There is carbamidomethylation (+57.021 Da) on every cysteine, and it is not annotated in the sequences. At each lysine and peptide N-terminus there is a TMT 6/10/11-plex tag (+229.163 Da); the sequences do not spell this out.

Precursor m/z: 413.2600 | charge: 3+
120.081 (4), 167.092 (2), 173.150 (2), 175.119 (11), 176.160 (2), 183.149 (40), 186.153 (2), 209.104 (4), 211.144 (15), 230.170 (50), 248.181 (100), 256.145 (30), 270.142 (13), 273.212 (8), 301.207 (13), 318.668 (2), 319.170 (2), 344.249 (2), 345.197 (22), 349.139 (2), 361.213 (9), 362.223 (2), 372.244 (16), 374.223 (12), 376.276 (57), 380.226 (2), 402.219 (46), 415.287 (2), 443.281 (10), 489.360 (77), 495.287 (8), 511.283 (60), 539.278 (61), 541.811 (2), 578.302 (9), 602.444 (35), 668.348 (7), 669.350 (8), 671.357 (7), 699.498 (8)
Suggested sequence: DGHPLLK
P(correct): 50%
Also possible: DGHPLIK, 50%
Marked peaks for the leading candidate: 376.276 (y1), 489.360 (y2), 602.444 (y3), 699.498 (y4), 345.197 (b1), 402.219 (b2), 539.278 (b3), 270.142 (b3^2), 318.668 (b4^2), 374.223 (a2), 511.283 (a3), 183.149 (PL-28 internal), 211.144 (PL internal), 230.170 (cleaved tag)

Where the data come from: Biological source: Homo sapiens. The sample: material: lung tissue; clinical group: never-smoker lung adenocarcinoma without EGFR or ALK alteration; extract: tryptic peptides, high-pH reversed-phase fraction, global proteome; fraction: 20. The proteins underwent trypsin digestion. Fragmentation by HCD; spectra measured on Q Exactive.